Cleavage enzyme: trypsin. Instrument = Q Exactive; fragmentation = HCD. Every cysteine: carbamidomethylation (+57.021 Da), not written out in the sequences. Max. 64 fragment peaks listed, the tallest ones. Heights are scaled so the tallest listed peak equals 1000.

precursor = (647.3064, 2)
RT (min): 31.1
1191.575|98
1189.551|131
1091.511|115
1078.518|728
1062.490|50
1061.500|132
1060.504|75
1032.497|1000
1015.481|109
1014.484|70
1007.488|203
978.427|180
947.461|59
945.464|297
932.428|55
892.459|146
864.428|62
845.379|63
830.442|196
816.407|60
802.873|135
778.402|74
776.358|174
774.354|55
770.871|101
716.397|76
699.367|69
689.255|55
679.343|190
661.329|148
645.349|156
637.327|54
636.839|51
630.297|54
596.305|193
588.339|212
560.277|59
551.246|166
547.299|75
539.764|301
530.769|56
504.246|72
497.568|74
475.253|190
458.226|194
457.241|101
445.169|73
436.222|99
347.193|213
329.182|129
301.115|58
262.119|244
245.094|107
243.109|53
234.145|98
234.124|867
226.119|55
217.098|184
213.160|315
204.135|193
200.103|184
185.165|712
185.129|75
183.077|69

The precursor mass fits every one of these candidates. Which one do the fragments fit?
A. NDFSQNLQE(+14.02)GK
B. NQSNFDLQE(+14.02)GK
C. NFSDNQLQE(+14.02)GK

C: NFSDNQLQE(+14.02)GK. Compare the matched b and y ions: 5 for A, 5 for B and 9 for C.

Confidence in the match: 0.90
Assigned peaks:
* 204.135 = y2
* 234.124 = a2
* 243.109 = int. NQ
* 245.094 = b2-NH3
* 262.119 = b2
* 329.182 = y3-H2O
* 347.193 = y3
* 445.169 = int. SDNQ
* 457.241 = y4-H2O
* 458.226 = y4-NH3
* 475.253 = y4
* 588.339 = y5
* 689.255 = b6-NH3
* 699.367 = y6-NH3
* 716.397 = y6
* 830.442 = y7
* 945.464 = y8
* 1014.484 = y9-H2O
* 1015.481 = y9-NH3
* 1032.497 = y9